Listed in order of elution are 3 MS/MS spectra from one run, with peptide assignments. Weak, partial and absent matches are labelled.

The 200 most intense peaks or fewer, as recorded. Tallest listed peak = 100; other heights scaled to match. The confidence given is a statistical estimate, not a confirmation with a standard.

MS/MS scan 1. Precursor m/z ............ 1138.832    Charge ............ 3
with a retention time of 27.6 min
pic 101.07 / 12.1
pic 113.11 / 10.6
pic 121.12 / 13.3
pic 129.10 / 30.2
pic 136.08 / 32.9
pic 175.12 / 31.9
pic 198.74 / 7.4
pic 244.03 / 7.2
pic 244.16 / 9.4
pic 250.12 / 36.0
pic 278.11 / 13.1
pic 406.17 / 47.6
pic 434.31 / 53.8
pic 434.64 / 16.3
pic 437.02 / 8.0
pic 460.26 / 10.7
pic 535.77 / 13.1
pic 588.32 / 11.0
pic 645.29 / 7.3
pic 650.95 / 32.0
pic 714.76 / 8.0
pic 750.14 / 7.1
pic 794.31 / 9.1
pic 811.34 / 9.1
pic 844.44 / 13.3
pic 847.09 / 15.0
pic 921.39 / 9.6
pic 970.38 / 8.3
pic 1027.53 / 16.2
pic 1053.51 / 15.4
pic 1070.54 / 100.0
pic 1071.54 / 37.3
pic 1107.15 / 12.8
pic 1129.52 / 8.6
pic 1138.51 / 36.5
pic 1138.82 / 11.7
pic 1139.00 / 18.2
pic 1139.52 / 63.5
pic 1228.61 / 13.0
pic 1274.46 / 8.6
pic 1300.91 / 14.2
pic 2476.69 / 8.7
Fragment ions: y1 at 175.12, y3 at 460.26, y4 at 588.32, y7 at 844.44, y9 at 1070.54, y9^2 at 535.77, y11 at 1228.61, b2 at 278.11, b3 at 406.17, b6 at 811.34, y9-NH3 at 1053.51, b6-NH3 at 794.31, b7-H2O at 921.39, a2 at 250.12, Imm-Q at 101.07, Imm-Y at 136.08, y9 iso1 at 1071.54
Peptide call: NYQQNYQNSESGEKNEGSESAPEGQAQQR(+0.98)R 40%; alternatively NYQQNYQNSESGEKNEGSESAPEGQAQQ(+0.98)RR 40%; alternatively NYQQNYQNSESGEKNEGSESAPEGQAQ(+0.98)QRR 5%
Taxon: Homo sapiens

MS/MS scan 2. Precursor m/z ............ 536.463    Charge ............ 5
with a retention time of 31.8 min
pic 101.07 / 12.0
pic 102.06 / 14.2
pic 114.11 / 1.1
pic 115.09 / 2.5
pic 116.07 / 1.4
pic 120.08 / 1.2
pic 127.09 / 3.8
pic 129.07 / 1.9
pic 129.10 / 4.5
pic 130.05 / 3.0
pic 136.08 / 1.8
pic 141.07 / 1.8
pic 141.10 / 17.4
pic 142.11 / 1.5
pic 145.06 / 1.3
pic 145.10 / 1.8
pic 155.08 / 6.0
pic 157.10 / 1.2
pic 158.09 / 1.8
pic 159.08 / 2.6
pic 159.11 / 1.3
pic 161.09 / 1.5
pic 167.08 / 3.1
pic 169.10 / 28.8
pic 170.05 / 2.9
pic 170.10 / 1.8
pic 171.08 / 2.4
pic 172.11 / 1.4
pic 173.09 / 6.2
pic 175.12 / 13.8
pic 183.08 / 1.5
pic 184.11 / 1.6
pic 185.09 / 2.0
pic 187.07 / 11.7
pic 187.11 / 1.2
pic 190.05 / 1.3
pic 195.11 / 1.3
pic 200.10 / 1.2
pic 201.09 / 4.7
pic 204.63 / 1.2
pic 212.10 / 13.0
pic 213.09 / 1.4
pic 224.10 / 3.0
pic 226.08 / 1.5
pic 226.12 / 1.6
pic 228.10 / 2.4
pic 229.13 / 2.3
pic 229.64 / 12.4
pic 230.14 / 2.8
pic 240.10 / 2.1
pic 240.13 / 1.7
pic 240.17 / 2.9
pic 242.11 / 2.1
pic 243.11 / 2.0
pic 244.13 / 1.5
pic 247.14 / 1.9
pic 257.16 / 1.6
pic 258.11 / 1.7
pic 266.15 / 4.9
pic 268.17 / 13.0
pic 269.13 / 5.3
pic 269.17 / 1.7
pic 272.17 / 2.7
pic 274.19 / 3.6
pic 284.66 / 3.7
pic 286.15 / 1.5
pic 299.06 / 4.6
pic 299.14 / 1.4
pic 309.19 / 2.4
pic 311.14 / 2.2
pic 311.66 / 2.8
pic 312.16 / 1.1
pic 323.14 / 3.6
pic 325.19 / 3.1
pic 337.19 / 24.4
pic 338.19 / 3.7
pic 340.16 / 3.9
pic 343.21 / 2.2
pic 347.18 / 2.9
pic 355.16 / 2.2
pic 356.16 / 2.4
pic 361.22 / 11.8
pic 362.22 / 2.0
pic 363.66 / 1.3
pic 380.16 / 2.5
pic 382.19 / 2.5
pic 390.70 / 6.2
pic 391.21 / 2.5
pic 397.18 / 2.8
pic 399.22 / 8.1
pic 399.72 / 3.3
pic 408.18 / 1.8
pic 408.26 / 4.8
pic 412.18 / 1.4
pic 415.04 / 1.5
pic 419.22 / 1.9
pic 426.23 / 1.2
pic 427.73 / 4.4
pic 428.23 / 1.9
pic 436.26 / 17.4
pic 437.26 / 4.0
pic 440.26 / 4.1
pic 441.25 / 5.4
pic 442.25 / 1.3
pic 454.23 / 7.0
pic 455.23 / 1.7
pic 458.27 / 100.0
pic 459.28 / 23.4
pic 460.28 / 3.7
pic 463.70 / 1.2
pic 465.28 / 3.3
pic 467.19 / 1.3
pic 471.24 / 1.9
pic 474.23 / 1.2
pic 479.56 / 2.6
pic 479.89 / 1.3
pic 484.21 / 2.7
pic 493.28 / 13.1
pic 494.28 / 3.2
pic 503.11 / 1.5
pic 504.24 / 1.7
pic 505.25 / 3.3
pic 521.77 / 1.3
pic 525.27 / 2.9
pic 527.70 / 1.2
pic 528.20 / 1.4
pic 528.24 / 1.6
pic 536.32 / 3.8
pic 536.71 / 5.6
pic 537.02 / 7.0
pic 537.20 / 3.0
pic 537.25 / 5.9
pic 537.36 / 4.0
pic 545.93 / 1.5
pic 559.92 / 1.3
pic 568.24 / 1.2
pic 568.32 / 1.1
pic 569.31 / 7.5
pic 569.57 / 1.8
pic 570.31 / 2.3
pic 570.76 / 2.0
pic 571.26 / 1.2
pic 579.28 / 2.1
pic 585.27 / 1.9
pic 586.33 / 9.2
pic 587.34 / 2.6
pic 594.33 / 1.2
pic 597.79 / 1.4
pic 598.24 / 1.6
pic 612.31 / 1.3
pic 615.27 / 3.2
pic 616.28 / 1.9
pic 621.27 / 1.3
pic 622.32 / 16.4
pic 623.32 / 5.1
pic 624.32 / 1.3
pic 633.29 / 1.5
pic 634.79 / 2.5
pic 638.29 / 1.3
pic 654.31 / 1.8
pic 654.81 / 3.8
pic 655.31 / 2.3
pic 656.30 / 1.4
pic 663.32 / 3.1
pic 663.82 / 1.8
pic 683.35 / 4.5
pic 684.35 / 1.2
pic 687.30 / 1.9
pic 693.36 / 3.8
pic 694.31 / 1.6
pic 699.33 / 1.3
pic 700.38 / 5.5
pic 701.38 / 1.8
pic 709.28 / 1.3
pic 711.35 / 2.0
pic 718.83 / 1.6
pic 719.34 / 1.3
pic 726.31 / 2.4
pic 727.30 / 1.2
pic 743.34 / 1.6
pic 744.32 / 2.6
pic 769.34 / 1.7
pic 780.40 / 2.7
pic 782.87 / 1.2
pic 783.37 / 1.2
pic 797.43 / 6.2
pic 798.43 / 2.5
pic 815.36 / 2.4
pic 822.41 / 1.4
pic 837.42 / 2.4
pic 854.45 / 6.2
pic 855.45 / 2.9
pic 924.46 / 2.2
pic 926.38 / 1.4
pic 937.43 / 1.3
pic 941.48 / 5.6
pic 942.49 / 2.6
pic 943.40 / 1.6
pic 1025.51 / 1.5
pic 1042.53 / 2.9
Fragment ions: y1 at 175.12, y2 at 274.19, y3 at 361.22, y4 at 458.27, y4^2 at 229.64, y5 at 586.33, y6 at 700.38, y7 at 797.43, y7^2 at 399.22, y8 at 854.45, y8^2 at 427.73, y9 at 941.48, y9^2 at 471.24, y10 at 1042.53, y10^2 at 521.77, b2 at 169.10, b3 at 266.15, b4 at 337.19, b5 at 436.26, b6 at 493.28, b7 at 622.32, b8 at 693.36, b9 at 822.41, b10 at 937.43, b12^2 at 597.79, b13^2 at 654.81, b14^2 at 718.83, b15^2 at 782.87, y1-NH3 at 158.09, y2-NH3 at 257.16, y3-H2O at 343.21, y3-H2O^2 at 172.11, y4-H2O at 440.26, y4-NH3 at 441.25, y5-H2O at 568.32, y5-NH3 at 569.31, y5-H2O^2 at 284.66, y6-NH3 at 683.35, y7-NH3 at 780.40, y7-NH3^2 at 390.70, y8-NH3 at 837.42, y8-NH3^2 at 419.22, y9-NH3 at 924.46, y10-NH3 at 1025.51, y12-H2O^2 at 612.31, a2 at 141.10, a4 at 309.19, a5 at 408.26, a6 at 465.28, a7 at 594.33, int GP-CO at 127.09, int VG-CO at 129.10, int SG at 145.06, int AT-CO at 145.10, int GP at 155.08, int VG at 157.10, int GE-CO at 159.08, int SV-CO at 159.11, int PS-H2O at 167.08, int AT at 173.09, int EA-H2O at 183.08, int PN-CO at 184.11, int PS at 185.09, int GE at 187.07, int SV at 187.11, int QA at 200.10, int EA at 201.09, int PN at 212.10, int SGP-H2O at 224.10, int QP at 226.12, int GEA-H2O at 240.10, int APA at 240.13, int SGP at 242.11, int NQ at 243.11, int DK at 244.13, int GEA at 258.11, int PAV at 268.17, int GPN at 269.13, int PAVG at 325.19, int PNQ at 340.16, int SGPN at 356.16, int GPNQ at 397.18, int PAVGE at 454.23, int PAVGEA at 525.27, Imm-Q at 101.07, Imm-E at 102.06, a2 iso1 at 142.11, b2 iso1 at 170.10, y4^2 iso1 at 230.14, int PAV iso1 at 269.17, b4 iso1 at 338.19, y3 iso1 at 362.22, y7-NH3^2 iso1 at 391.21, y7^2 iso1 at 399.72, y8^2 iso1 at 428.23, b5 iso1 at 437.26, y4-NH3 iso1 at 442.25, int PAVGE iso1 at 455.23, y4 iso1 at 459.28, y4 iso2 at 460.28, b6 iso1 at 494.28, y5-NH3 iso1 at 570.31, y5 iso1 at 587.34, b7 iso1 at 623.32, b7 iso2 at 624.32, b13^2 iso1 at 655.31, y6-NH3 iso1 at 684.35, y6 iso1 at 701.38, b14^2 iso1 at 719.34, b15^2 iso1 at 783.37, y7 iso1 at 798.43, y8 iso1 at 855.45, y9 iso1 at 942.49
Peptide call: PAPAVGEAEDKENQQATSGPNQPSVR as its M+1 isotope 90%
Calculated monoisotopic mass: 2676.2739 Da
Taxon: Homo sapiens

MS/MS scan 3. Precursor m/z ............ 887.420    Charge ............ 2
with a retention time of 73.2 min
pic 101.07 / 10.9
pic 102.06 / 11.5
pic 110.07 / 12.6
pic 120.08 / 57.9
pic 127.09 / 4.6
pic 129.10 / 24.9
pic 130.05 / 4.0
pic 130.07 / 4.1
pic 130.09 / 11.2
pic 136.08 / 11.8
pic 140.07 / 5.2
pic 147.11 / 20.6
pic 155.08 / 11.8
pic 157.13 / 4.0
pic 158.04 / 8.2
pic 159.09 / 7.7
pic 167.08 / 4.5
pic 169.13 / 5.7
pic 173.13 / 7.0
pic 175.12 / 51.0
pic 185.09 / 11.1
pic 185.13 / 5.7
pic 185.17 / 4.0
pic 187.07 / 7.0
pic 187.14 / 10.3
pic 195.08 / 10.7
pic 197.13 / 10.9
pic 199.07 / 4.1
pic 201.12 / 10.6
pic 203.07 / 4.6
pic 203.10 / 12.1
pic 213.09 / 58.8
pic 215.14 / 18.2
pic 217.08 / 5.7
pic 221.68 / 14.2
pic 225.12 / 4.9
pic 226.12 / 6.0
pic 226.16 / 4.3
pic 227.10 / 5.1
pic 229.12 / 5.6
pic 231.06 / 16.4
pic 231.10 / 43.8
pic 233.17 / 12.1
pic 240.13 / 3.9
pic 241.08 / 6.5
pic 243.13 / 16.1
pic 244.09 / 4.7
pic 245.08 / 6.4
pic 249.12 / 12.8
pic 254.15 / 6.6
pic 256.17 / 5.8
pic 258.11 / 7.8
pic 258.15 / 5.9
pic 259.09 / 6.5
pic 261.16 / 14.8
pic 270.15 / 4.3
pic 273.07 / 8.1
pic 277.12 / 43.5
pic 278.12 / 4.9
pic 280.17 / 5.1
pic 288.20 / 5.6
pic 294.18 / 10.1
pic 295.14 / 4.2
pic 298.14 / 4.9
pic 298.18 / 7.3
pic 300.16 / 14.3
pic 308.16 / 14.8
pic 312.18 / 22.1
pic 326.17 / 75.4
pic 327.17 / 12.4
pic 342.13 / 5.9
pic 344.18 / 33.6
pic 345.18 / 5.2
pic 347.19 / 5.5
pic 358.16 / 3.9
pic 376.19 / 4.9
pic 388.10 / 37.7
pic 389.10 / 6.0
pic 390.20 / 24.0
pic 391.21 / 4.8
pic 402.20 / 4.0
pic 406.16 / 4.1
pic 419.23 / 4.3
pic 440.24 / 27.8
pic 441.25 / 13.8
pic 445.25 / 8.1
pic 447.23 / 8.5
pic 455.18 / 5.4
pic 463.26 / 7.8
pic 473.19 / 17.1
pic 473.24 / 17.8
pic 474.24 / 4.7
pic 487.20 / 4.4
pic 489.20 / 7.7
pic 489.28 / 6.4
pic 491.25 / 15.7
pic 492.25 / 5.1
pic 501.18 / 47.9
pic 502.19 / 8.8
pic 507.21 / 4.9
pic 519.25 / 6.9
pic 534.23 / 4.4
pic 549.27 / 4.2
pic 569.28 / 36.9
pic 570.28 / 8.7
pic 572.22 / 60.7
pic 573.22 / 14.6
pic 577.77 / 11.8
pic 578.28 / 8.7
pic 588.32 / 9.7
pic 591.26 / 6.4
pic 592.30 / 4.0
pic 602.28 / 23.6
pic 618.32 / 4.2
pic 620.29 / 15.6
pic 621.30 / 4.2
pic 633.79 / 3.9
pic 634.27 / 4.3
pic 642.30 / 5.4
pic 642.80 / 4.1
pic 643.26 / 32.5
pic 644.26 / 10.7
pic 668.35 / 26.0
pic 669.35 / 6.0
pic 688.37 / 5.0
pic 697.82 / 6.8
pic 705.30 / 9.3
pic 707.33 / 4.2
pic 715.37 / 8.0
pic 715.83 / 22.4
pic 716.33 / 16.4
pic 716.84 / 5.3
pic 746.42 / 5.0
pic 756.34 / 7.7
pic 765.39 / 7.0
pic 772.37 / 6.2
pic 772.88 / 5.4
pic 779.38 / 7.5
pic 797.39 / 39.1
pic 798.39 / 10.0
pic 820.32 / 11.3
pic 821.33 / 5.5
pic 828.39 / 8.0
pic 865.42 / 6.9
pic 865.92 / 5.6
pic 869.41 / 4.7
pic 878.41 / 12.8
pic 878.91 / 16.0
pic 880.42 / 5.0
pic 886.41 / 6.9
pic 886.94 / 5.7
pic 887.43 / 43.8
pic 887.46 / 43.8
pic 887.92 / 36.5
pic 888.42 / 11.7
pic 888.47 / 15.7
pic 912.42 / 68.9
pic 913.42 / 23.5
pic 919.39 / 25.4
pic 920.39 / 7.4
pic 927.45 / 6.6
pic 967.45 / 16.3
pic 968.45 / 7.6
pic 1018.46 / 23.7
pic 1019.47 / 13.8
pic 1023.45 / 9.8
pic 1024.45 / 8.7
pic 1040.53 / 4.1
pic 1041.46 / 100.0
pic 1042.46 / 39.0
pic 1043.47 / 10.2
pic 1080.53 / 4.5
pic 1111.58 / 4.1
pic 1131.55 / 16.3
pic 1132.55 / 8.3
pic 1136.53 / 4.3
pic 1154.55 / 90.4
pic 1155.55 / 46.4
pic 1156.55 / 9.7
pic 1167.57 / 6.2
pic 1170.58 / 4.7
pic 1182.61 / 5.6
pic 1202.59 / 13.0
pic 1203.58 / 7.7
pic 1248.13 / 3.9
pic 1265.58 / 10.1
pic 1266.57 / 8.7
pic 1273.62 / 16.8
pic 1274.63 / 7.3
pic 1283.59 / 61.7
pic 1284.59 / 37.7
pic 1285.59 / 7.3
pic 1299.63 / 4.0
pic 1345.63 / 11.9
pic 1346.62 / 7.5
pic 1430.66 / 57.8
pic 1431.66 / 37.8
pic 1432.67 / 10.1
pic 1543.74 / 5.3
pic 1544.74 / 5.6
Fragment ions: y1 at 175.12, y2 at 312.18, y3 at 440.24, y4 at 569.28, y5 at 668.35, y6 at 797.39, y7 at 912.42, y8 at 1041.46, y9 at 1154.55, y9^2 at 577.77, y10 at 1283.59, y10^2 at 642.30, y11 at 1430.66, y11^2 at 715.83, y12 at 1543.74, y12^2 at 772.37, b2 at 231.10, b3 at 344.18, b4 at 491.25, b5 at 620.29, y6-H2O at 779.38, y8-H2O at 1023.45, y9-H2O at 1136.53, y10-H2O at 1265.58, b2-H2O at 213.09, b3-H2O at 326.17, b4-H2O at 473.24, b5-H2O at 602.28, b6-H2O at 715.37, a1 at 102.06, a2 at 203.10, a4 at 463.26, a5 at 592.30, parent-H2O^2 at 878.41, parent-NH3^2 at 878.91, int TI-CO at 187.14, int TI-H2O at 197.13, int EV-CO at 201.12, int TI at 215.14, int ED-CO at 217.08, int EL-H2O at 225.12, int EV at 229.12, int IF-CO at 233.17, int EL at 243.13, int ED at 245.08, int FE-CO at 249.12, int EQ at 258.11, int IF at 261.16, int FE at 277.12, int LED at 358.16, int IFE at 390.20, int EDEV at 473.19, int ELED at 487.20, int FELE at 519.25, Imm-Q at 101.07, Imm-H at 110.07, Imm-F at 120.08, int FE iso1 at 278.12, b3-H2O iso1 at 327.17, b3 iso1 at 345.18, int IFE iso1 at 391.21, b4-H2O iso1 at 474.24, b4 iso1 at 492.25, y4 iso1 at 570.28, y9^2 iso1 at 578.28, b5 iso1 at 621.30, y10^2 iso1 at 642.80, y5 iso1 at 669.35, y11^2 iso1 at 716.33, y11^2 iso2 at 716.84, y12^2 iso1 at 772.88, y6 iso1 at 798.39, y7 iso1 at 913.42, y8-H2O iso1 at 1024.45, y8 iso1 at 1042.46, y8 iso2 at 1043.47, y9 iso1 at 1155.55, y9 iso2 at 1156.55, y10-H2O iso1 at 1266.57, y10 iso1 at 1284.59, y10 iso2 at 1285.59, y11 iso1 at 1431.66, y11 iso2 at 1432.67, y12 iso1 at 1544.74
Peptide call: ETIFELEDEVEQHR 85%; alternatively ETIFELEDQ(+0.98)VEQHR 5%
Calculated monoisotopic mass: 1772.8217 Da

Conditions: Sample species: Homo sapiens. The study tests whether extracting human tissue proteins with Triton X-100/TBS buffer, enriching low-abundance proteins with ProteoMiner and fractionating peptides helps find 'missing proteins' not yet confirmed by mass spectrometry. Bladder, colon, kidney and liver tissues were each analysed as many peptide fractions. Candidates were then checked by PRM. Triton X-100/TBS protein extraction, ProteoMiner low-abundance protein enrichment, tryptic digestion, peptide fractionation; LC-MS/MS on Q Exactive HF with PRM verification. Protease used: trypsin. The method of fragmentation was HCD.